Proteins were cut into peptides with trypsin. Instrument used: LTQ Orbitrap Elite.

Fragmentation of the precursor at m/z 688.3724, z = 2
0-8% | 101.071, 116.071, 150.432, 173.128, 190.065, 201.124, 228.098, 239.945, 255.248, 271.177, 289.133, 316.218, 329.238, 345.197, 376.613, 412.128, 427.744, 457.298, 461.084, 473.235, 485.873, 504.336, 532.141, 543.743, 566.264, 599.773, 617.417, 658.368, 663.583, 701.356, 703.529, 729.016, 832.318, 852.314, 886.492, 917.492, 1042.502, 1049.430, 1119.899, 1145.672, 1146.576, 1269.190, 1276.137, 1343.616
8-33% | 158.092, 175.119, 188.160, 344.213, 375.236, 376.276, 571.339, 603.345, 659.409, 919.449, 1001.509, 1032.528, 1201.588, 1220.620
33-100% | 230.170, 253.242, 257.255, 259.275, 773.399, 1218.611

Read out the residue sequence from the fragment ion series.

The precursor is at m/z 688.3724, its charge is 2+, and its neutral mass is 1374.730 Da.

The y series goes from the C-terminus, and its starting value is water plus a proton (19.018):
y1 175.119: +156.101 = R
y3 375.236: +200.117 = perhaps L/I + S, or T + V (order unknown)
y5 603.345: +228.109 = perhaps D + L/I, or E + V, or M + P (order unknown)
y ion 919.449: +316.104 = a gap of unknown composition
y ion 1032.528: +113.079 = L/I
Whole peptide (MH+) minus the last y ion: 343.21 = N with the terminal +229.16

The b ions, taken from the N-terminus, build up from a proton (1.007):
b1 344.213: +343.206 = N with the terminal +229.16
b2 457.298: +113.085 = L/I
b3 571.339: +114.041 = N
b4 658.368: +87.029 = S
b5 773.399: +115.031 = D
b7 1001.509: +228.110 = perhaps D + L/I, or E + V, or M + P (order unknown)
What remains between the final b ion and the whole peptide (MH+, less water)? 356.22 = a gap of unknown composition

Partial sequence: [+229.1629]-NLNSD[gap 228.110][gap 200.117]R. Mass does not tell L from I, so L stands for either.

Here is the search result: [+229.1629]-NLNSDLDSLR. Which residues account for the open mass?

Gap 228.110 -> LD (228.111)
Gap 200.117 -> SL (200.116)
Peptide mass: 1374.731 Da (calculated).

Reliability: 99%
What each peak is:
y1 +R: 175.119
y3 +SL: 375.236
y5 +LD: 603.345
y8 +NSD: 919.449
y9 +L: 1032.528
b1 +[+229.1629]-N: 344.213
b2 +L: 457.298
b3 +N: 571.339
b4 +S: 658.368
b5 +D: 773.399
b7 +LD: 1001.509
y1-NH3: 158.092
y2-NH3: 271.177
y4-NH3: 473.235
a1: 316.218
cleaved tag: 230.170